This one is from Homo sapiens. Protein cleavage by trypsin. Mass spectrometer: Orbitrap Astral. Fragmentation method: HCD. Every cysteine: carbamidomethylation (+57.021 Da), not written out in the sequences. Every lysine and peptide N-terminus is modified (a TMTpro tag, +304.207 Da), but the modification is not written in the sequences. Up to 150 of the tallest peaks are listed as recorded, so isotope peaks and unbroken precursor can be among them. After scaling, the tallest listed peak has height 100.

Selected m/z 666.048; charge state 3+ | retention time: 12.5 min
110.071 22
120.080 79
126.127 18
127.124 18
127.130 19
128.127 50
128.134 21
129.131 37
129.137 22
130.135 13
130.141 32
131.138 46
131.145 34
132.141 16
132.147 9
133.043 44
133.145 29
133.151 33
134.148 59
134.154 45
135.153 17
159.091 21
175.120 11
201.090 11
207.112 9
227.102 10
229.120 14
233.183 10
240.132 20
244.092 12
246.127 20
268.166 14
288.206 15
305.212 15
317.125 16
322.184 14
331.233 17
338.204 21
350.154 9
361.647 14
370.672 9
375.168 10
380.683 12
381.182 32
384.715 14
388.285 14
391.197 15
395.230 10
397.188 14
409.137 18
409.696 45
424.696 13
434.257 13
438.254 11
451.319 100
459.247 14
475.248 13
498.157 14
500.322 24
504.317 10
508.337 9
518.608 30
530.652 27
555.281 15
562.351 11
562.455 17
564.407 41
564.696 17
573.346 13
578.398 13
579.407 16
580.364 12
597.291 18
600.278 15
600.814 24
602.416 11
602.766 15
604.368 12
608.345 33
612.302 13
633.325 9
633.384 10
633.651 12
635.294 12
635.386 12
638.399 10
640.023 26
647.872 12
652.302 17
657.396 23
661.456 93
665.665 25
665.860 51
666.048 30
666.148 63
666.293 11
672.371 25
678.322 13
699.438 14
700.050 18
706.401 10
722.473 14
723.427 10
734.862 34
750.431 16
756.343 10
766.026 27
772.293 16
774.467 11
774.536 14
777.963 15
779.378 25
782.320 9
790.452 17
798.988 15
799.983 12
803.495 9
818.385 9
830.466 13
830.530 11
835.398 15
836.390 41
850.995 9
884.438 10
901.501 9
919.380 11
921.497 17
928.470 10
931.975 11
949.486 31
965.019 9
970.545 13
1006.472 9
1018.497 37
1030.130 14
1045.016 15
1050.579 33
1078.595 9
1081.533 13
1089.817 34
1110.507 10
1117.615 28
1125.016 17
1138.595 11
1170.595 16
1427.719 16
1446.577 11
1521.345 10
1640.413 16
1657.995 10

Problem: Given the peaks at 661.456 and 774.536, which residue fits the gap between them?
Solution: The gap is 113.080, which matches leucine or isoleucine (L/I), residue mass 113.084.

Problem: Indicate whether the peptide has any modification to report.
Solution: Nope.

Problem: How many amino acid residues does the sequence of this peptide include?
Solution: Residue count: 12.

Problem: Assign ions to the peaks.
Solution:
y1: 451.319
y2: 564.407
y3: 661.456
y3 2+: 331.233
y4: 774.536
b3: 678.322
b4: 779.378
b5: 836.390
b6: 949.486
b5-H2O: 818.385
parent 3+: 666.048
immonium C(cam): 133.043
tag ion: 305.212
reporter: 126.127
reporter: 127.124
reporter: 127.130
reporter: 128.127
reporter: 128.134
reporter: 129.131
reporter: 129.137
reporter: 130.135
reporter: 130.141
reporter: 131.138
reporter: 131.145
reporter: 132.141
reporter: 132.147
reporter: 133.145
reporter: 133.151
reporter: 134.148
reporter: 134.154
reporter: 135.153

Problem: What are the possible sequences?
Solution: DEETGLCLLPLK
P(correct): 99%